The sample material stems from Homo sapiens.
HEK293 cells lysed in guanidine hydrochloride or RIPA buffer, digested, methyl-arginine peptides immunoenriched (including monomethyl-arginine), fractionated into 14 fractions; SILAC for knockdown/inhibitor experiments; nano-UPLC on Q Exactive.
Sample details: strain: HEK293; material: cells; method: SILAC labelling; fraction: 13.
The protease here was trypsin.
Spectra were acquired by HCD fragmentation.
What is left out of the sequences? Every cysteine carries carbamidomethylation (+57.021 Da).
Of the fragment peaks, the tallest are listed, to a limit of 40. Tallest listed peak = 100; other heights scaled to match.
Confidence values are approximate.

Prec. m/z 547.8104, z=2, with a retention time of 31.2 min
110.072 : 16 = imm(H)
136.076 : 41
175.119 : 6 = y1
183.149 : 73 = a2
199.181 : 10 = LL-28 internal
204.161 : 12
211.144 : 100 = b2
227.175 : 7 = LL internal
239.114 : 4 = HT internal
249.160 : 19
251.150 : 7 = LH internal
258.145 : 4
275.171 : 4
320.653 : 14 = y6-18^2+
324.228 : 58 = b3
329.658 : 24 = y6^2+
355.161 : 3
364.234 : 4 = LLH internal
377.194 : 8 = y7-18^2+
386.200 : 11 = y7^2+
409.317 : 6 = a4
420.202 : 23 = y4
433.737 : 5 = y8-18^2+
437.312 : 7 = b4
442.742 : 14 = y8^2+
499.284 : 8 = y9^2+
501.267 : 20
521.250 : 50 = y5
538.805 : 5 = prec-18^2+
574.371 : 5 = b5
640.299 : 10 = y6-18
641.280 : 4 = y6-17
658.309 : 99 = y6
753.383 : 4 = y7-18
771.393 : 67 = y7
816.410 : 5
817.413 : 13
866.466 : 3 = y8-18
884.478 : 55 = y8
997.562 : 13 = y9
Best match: PLLLHTGMGR (confidence 0.99)
Modifications: none
Error: -0.4 ppm
Intensity explained: 86%
Bonds covered: 7 of 9
Protein: NIF3-like protein 1 (NIF3L1, Q9GZT8)
Location: 243-252
Protein's organism: Homo sapiens